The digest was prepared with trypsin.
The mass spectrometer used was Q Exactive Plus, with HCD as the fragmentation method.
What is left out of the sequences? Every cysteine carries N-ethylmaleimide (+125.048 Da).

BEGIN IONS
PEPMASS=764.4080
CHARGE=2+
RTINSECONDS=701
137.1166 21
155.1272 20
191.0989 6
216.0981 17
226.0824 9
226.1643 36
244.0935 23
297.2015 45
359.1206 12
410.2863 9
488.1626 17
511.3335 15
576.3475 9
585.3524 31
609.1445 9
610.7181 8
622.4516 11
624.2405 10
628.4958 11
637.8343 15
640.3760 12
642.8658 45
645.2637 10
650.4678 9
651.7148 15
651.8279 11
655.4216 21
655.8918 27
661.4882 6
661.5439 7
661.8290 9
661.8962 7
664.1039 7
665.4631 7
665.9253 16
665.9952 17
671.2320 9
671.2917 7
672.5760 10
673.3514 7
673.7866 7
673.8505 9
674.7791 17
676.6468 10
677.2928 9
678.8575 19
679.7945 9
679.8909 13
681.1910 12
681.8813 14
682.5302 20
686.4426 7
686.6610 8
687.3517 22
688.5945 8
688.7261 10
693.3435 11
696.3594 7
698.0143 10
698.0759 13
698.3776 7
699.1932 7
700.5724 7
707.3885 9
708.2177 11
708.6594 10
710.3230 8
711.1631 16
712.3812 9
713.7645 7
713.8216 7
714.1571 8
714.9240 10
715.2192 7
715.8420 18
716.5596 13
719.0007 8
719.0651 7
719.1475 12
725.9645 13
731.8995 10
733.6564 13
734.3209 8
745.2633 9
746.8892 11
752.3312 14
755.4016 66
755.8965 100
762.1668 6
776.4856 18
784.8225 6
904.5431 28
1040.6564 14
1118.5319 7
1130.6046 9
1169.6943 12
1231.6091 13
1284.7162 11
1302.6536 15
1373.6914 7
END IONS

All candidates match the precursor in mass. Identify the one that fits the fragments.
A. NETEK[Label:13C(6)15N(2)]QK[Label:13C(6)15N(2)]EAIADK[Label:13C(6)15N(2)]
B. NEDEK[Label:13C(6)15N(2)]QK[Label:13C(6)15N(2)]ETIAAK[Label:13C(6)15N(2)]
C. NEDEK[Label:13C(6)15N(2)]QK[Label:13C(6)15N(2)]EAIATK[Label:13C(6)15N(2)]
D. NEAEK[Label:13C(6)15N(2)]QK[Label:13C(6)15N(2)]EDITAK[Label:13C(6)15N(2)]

Choice B, NEDEK[Label:13C(6)15N(2)]QK[Label:13C(6)15N(2)]ETIAAK[Label:13C(6)15N(2)]. Matched b and y ions: 7 for A, 24 for B, 17 for C and 10 for D.

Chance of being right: 0.99
Fragment assignments:
137.1166,y1-H2O
155.1272,y1
216.0981,a2
226.0824,b2-H2O
226.1643,y2
244.0935,b2
297.2015,y3
359.1206,b3
410.2863,y4
488.1626,b4
511.3335,y5
576.3475,y10-H2O^2
585.3524,y10^2
640.3760,y6
642.8658,y11^2
651.8279,b11^2
687.3517,b12^2
698.3776,y12-H2O^2
707.3885,y12^2
734.3209,b6-H2O
752.3312,b6
755.4016,p-H2O^2
755.8965,p-NH3^2
776.4856,y7
904.5431,y8
1040.6564,y9
1118.5319,b9
1169.6943,y10
1231.6091,b10
1284.7162,y11
1302.6536,b11
1373.6914,b12